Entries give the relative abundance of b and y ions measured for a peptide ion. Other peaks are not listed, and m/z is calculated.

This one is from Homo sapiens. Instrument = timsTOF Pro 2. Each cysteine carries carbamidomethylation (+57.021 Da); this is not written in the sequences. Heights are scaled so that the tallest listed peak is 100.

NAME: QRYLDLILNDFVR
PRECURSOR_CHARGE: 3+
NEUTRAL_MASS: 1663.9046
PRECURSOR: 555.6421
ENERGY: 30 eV
421.256	70 (y(3))
536.283	35 (y(4))
650.326	14 (y(5))
676.341	17 (b(5))
763.410	100 (y(6))
789.425	49 (b(6))
1015.594	14 (b(8))

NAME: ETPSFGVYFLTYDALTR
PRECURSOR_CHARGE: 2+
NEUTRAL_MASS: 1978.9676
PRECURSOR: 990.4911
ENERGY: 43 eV
389.251	18 (y(3))
460.288	68 (y(4))
562.251	18 (b(5))
575.315	46 (y(5))
619.272	68 (b(6))
718.341	42 (b(7))
738.378	39 (y(6))
839.426	100 (y(7))
952.510	35 (y(8))
1099.578	42 (y(9))
1262.642	88 (y(10))
1418.731	53 (y(12))

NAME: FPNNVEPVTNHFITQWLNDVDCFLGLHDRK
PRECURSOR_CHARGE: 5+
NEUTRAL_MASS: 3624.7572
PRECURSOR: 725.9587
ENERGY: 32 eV
303.214	36 (y(2))
418.241	11 (y(3))
473.214	8 (b(4))
493.283	25 (y(8)++)
555.300	21 (y(4))
572.283	46 (b(5))
573.298	11 (y(9)++)
625.302	32 (b(11)++)
630.811	44 (y(10)++)
668.384	21 (y(5))
680.346	36 (y(11)++)
698.836	5 (b(12)++)
701.325	7 (b(6))
725.405	26 (y(6))
737.859	11 (y(12)++)
794.880	100 (y(13)++)
805.902	5 (b(14)++)
838.489	14 (y(7))
851.422	47 (y(14)++)
869.931	20 (b(15)++)
897.446	14 (b(8))
944.462	13 (y(15)++)
962.971	15 (b(16)++)
985.558	6 (y(8))
1019.513	29 (b(17)++)
1145.588	26 (y(9))
1260.615	6 (y(10))
1359.684	11 (y(11))

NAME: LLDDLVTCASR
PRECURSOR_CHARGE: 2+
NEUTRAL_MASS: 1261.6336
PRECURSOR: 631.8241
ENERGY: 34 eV
262.151	11 (y(2))
342.202	5 (b(3))
457.229	23 (b(4))
493.219	72 (y(4))
570.313	12 (b(5))
594.266	100 (y(5))
669.382	3 (b(6))
693.335	61 (y(6))
806.419	34 (y(7))
921.446	15 (y(8))
1036.473	55 (y(9))
1149.557	6 (y(10))

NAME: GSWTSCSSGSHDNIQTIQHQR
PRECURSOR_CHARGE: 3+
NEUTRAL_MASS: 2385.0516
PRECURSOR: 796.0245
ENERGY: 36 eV
432.188	62 (b(4))
568.295	100 (y(4))
767.379	18 (y(13)++)
810.896	73 (y(14)++)
910.485	44 (y(7))
977.943	76 (y(17)++)
1028.467	22 (y(18)++)

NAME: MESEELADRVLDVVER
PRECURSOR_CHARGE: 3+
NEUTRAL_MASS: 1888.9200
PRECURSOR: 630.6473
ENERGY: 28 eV
261.090	58 (b(2))
348.122	24 (b(3))
403.230	27 (y(3))
493.293	13 (y(8)++)
502.298	72 (y(4))
550.807	42 (y(9)++)
580.766	23 (b(10)++)
586.325	66 (y(10)++)
617.325	10 (y(5))
642.867	56 (y(11)++)
707.388	50 (y(12)++)
771.910	10 (y(13)++)
815.426	100 (y(14)++)
829.478	21 (y(7))
879.947	48 (y(15)++)
1160.525	29 (b(10))